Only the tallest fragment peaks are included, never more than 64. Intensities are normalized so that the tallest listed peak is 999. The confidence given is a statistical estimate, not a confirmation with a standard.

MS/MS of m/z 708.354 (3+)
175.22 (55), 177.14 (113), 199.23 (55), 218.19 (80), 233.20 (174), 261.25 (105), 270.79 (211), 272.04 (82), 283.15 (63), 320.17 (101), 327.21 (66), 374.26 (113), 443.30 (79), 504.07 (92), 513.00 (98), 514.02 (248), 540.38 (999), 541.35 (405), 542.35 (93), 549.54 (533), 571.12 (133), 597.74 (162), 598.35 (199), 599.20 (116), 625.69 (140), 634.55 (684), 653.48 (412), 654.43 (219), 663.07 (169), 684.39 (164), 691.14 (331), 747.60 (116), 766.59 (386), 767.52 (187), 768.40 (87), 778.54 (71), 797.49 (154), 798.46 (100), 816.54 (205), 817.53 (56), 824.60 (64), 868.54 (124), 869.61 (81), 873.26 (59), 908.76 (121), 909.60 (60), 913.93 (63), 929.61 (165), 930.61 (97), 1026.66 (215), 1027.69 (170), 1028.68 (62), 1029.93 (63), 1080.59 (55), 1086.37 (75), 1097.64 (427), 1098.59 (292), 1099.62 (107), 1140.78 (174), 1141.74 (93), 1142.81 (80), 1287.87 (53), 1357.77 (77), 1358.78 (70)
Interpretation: FD(cam)VHQLANDPYLLPHMR
Confidence: moderate, 65%
Other possibilities: FDVH(cam)QLANDPYLLPHMR (very low, 10%)
Assignments under the best match: 175.22: y1 | 443.30: y3 | 540.38: y4 | 270.79: y4++ | 653.48: y5 | 327.21: y5++ | 766.59: y6 | 929.61: y7 | 1026.66: y8 | 514.02: y8++ | 320.17: b2 | 684.39: b5 | 797.49: b6 | 868.54: b7 | 1097.64: b9 | 549.54: b9++ | 597.74: b10++ | 1357.77: b11 | 1080.59: b9-NH3 | 541.35: y4 iso1 | 654.43: y5 iso1 | 767.52: y6 iso1 | 798.46: b6 iso1 | 869.61: b7 iso1 | 930.61: y7 iso1 | 1027.69: y8 iso1 | 1098.59: b9 iso1 | 1358.78: b11 iso1

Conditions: Biological source: Homo sapiens. Experimental condition: strain: HEK293T; material: cells; treatment: tandem affinity purification with SFB-TLK1 bait; extract: streptavidin and S-protein affinity purified complexes. Digestion enzyme: trypsin. Data were collected on Orbitrap Fusion Lumos. Fragments were measured at unit resolution, so match them within 0.5 m/z.